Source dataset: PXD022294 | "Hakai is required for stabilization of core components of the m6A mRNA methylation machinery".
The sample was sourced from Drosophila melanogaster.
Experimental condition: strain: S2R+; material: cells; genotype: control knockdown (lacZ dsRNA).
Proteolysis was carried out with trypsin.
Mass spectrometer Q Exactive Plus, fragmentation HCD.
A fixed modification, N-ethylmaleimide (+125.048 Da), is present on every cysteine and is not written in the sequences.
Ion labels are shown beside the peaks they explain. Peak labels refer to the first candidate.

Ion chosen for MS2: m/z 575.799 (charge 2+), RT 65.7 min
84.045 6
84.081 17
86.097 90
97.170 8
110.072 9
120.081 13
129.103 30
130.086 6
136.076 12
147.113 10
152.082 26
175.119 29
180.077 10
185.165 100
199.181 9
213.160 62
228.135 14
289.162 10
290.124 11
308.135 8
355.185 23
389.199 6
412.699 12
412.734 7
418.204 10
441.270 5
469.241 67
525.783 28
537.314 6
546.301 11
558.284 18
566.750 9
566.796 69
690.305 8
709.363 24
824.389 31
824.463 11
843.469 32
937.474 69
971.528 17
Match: no peptide assigned
Observed mass: 1149.583 Da